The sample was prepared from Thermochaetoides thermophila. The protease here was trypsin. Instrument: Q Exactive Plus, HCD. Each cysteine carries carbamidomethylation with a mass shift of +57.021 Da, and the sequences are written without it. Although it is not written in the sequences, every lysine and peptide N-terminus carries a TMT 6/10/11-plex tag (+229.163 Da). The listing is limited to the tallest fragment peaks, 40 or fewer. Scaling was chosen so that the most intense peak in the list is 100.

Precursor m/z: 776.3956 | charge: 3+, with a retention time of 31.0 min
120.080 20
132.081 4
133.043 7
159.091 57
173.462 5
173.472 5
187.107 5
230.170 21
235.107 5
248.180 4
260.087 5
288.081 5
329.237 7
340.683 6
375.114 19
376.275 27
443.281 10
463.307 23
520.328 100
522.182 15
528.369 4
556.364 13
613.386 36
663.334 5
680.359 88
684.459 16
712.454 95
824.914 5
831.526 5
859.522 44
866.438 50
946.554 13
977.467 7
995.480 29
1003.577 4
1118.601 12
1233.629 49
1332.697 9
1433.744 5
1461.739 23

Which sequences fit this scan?
1. VNLGVFSGDDVEWCGSK - 99%

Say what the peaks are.
y3 (520.328) | b5 (712.454) | y4 (680.359) | imm W (159.091) | y5 (866.438) | b10 (1233.629) | b6 (859.522) | b4 (613.386) | y6 (995.480) | y1 (376.275) | b12 (1461.739) | y2 (463.307) | whole tag (230.170) | imm F (120.080) | int(SGDD) (375.114) | a5 (684.459) | b7 (946.554) | b3 (556.364) | b9 (1118.601) | b2 (443.281) | b11 (1332.697) | y6-18 (977.467) | imm C(cam) (133.043) | b1 (329.237) | y4^2+ (340.683) | int(SGD) (260.087) | int(FS) (235.107) | int(GDD) (288.081) | y4-17 (663.334) | a6 (831.526) | a12 (1433.744) | a3 (528.369) | b8 (1003.577)

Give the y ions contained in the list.
y1, y2, y3, y4, y5 and y6.